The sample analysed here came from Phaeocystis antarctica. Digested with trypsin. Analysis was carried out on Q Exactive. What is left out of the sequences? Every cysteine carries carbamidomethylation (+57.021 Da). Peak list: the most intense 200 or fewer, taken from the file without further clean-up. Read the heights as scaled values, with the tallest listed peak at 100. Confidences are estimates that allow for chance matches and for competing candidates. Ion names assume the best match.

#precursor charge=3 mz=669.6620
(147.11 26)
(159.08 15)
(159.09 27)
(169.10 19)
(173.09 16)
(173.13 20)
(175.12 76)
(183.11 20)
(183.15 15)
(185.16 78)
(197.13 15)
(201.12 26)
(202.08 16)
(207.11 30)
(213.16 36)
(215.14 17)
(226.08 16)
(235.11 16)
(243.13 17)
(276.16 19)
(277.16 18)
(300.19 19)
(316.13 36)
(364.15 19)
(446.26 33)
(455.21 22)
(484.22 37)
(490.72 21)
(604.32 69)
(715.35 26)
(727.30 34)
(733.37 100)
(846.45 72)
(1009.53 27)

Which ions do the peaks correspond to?
| m/z | ion |
|---|---|
| 147.11 | y1 |
| 276.16 | y2 |
| 446.26 | y4 |
| 604.32 | y6 |
| 733.37 | y7 |
| 846.45 | y8 |
| 1009.53 | y9 |
| 169.10 | b2 |
| 316.13 | b3 |
| 484.22 | b5 |
| 727.30 | b7 |
| 715.35 | y7-H2O |
| 159.08 | internal AS |
| 173.09 | internal TA |
| 173.13 | internal VT-CO |
| 183.11 | internal VT-H2O |
| 201.12 | internal VT |
| 207.11 | internal AY-CO |
| 215.14 | internal LE-CO |
| 235.11 | internal AY |
| 243.13 | internal LE |

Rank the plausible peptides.
  PAM(ox)PANEVTAYLEASGLEK (confident)